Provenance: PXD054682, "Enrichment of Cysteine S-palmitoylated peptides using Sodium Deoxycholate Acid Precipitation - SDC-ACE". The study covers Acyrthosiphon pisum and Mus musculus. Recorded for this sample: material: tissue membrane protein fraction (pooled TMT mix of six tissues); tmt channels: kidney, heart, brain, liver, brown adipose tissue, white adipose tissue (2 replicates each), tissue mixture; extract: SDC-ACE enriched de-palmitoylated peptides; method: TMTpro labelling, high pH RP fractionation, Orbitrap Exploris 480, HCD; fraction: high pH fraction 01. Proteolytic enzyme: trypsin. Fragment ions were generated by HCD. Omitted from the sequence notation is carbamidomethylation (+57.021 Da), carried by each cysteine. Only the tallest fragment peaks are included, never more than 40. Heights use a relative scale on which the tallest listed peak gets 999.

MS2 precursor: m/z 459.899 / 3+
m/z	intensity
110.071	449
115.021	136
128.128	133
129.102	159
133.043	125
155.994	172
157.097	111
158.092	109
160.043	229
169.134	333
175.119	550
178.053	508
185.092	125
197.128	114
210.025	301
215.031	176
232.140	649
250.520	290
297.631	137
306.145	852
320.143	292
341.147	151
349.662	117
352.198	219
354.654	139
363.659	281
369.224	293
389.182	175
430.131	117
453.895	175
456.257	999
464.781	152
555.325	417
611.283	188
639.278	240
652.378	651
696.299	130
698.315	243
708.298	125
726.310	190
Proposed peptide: CQRGHSPVSPPR (confidence 99%)
PTMs: only the fixed ones
Chemical formula: C56H92N22O17S
Monoisotopic mass: 1376.6732 Da
Bonds covered: 6 of 11
Source protein: PGC-1 and ERR-induced regulator in muscle protein 1 (Perm1, Q149B8)
Species: Mus musculus
Neutral mass: 1376.675 Da
Marked peaks:
110.071	449	imm H
115.021	136	unassigned
128.128	133	unassigned
129.102	159	unassigned
133.043	125	a1
155.994	172	unassigned
157.097	111	SP-CO internal
158.092	109	y1-NH3
160.043	229	unassigned
169.134	333	PV-CO internal
175.119	550	y1
178.053	508	unassigned
185.092	125	SP internal
197.128	114	PV internal
210.025	301	unassigned
215.031	176	unassigned
232.140	649	unassigned
250.520	290	unassigned
297.631	137	unassigned
306.145	852	unassigned
320.143	292	b5++
341.147	151	unassigned
349.662	117	unassigned
352.198	219	y3-NH3
354.654	139	b6-H2O++
363.659	281	b6++
369.224	293	y3
389.182	175	unassigned
430.131	117	unassigned
453.895	175	precursor-H2O+++
456.257	999	y4
464.781	152	unassigned
555.325	417	y5
611.283	188	a5
639.278	240	b5
652.378	651	y6
696.299	130	unassigned
698.315	243	a6
708.298	125	b6-H2O
726.310	190	b6